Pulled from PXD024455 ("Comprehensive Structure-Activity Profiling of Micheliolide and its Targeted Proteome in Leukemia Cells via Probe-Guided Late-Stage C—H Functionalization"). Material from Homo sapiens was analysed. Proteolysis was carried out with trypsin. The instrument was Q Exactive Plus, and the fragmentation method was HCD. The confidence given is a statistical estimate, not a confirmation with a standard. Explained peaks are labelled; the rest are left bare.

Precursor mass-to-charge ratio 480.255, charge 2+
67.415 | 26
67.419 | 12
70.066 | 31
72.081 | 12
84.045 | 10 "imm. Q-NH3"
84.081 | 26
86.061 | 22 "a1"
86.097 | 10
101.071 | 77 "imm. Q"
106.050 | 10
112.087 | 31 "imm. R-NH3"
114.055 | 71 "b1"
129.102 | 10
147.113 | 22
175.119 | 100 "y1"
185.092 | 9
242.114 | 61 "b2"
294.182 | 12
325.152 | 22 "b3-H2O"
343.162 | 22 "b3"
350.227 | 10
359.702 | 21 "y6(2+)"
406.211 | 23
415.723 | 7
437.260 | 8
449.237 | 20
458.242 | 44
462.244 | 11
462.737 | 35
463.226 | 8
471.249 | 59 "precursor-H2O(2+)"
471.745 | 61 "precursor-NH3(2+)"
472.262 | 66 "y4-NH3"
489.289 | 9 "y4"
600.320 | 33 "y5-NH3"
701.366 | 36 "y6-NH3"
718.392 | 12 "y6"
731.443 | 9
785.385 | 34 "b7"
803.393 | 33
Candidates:
1. [Acetyl]-AQTQGTRR [almost certain, 99%]
Modifications: acetylation on the N-terminus | Chemical formula: C37H66N16O14 | Monoisotopic mass: 958.4944 Da | Share of listed intensity explained: 66% | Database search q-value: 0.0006 | Protein match: Histone deacetylase 1 (HDAC1, Q13547) | Position in protein: 2-9